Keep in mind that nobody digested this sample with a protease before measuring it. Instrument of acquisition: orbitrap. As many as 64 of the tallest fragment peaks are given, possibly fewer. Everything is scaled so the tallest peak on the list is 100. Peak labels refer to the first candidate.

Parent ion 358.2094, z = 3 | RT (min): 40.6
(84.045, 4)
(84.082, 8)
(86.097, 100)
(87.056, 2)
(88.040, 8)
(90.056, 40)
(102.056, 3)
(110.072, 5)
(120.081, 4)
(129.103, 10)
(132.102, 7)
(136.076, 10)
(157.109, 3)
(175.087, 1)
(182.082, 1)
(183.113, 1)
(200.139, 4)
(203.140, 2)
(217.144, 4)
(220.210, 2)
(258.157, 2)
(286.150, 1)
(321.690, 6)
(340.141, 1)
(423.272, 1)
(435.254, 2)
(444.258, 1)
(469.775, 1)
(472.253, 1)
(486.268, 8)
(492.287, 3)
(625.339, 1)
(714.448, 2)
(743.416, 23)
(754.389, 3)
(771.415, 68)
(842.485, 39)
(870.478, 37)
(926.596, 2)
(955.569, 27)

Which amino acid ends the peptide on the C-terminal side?
A, that is, alanine.

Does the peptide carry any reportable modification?
No, nothing to report.

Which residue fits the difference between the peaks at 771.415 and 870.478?
It works out to 99.063, which fits valine (V) (residue mass 99.068).

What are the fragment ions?
84.05 immonium E-H2O; 86.10 immonium L/I; 88.04 immonium D; 90.06 y(1); 102.06 immonium E; 203.14 y(2); 258.16 b(2); 286.15 internal-RE; 321.69 b(5)++; 486.27 b(4); 492.29 b(8)++; 625.34 b(5)-NH3; 743.42 a(6); 754.39 b(6)-NH3; 771.42 b(6); 842.49 a(7); 870.48 b(7)

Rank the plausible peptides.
{"RTLDREVIA": 0.99}

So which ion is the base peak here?
That peak, m/z 86.097, is immonium L/I: the immonium ion of leucine or isoleucine.